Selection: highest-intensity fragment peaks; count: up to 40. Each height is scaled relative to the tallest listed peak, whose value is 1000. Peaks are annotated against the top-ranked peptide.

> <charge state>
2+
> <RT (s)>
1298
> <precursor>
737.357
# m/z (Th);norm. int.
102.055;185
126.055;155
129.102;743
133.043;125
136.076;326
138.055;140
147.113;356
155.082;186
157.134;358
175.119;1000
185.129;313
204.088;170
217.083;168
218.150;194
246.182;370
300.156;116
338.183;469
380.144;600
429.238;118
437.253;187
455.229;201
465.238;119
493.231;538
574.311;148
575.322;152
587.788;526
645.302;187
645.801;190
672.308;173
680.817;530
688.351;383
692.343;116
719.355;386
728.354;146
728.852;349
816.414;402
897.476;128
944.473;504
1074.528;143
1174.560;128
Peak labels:
- y1, 175.12
- y2, 338.18
- y3, 437.25
- y4, 574.31
- y5, 688.35
- y6, 816.41
- y7, 944.47
- y9, 1174.56
- y9++, 587.79
- y10++, 645.30
- y11++, 680.82
- b2, 185.13
- b3, 300.16
- y11-NH3++, 672.31
- a2, 157.13
- precursor-H2O++, 728.35
- precursor-NH3++, 728.85
- DT internal, 217.08
- immonium E, 102.06
- immonium Y, 136.08
- y10++ isotope, 645.80
Potential peptides:
1. IADTEQQNHVYR (confidence 0.99)
Modifications: none | Elemental formula: C62H96N20O22 | Theoretical neutral mass: 1472.7008 Da | Bonds covered: 10 of 11 | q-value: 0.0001 | Stretches of unproven order: T4-E5

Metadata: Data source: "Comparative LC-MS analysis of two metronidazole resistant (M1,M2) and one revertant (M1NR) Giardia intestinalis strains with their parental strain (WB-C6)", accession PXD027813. In terms of species, the sample is from Giardia lamblia ATCC 50803. Proteomic comparison of two UV-mutagenesis-derived, in vitro selected metronidazole-resistant Giardia intestinalis lines (M1, M2) and a spontaneous sensitive revertant (M1NR) with their parental line WB-C6, to find changes underlying metronidazole resistance. Four replicates per line were grown without metronidazole; M1 was also grown with 20 µM metronidazole. Experimental condition: material: trophozoite cells; medium: TYI-S-33; strain: WB-C6; genotype: parental, metronidazole sensitive. Cleaved with trypsin. Spectra were acquired by HCD fragmentation; the instrument was Q Exactive Plus.